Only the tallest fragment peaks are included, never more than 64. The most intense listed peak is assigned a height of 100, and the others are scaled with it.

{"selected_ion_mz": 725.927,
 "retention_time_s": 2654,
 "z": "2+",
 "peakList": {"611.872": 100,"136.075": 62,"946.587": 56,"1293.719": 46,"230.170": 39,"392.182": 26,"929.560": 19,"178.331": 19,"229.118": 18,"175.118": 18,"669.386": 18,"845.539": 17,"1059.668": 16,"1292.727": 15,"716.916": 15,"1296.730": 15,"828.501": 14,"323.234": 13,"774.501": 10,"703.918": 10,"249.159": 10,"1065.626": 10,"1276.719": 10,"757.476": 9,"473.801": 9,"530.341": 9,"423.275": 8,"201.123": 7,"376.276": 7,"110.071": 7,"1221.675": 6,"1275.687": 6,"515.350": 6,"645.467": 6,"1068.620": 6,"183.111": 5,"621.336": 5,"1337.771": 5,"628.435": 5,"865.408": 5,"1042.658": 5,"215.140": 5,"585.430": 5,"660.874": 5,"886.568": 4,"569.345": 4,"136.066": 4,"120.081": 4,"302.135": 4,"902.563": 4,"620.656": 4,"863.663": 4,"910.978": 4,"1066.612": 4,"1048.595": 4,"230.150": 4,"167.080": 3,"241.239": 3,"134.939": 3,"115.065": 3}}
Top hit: LDYITAEIK[TMT6plex]R - firm, 99%
Molecular formula: C63[13C]4H112N15[15N]O19
Theoretical neutral mass: 1449.8394 Da
Matched intensity: 68%
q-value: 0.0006
Protein's organism: Homo sapiens
Neutral mass: 1449.839 Da
Order not fixed by the main ion series: I8-K9
Matched peaks: y_8++ at 611.87, immonium Y at 136.08, y_6 at 946.59, whole tag at 230.17, b_3 at 392.18, y_6-NH3 at 929.56, b_2 at 229.12, y_1 at 175.12, y_9++ at 669.39, y_5 at 845.54, y_7 at 1059.67, precursor-H2O++ at 716.92, y_5-NH3 at 828.50, y_4 at 774.50, b_9 at 1276.72, y_4-NH3 at 757.48, y_6++ at 473.80, y_7++ at 530.34, y_5++ at 423.28, a_2 at 201.12, y_2-NH3 at 515.35, y_3 at 645.47, y_9 at 1337.77, y_3-NH3 at 628.44, y_7-NH3 at 1042.66, internal IT at 215.14, y_9-NH3++ at 660.87, internal TAE at 302.14

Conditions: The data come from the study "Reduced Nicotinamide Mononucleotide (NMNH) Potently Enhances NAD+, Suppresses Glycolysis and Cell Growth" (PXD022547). Source organism: Homo sapiens. Conditions of this sample: material: cultured cells. Digested with trypsin. MS2 spectra: HCD, acquired on Orbitrap Fusion Lumos.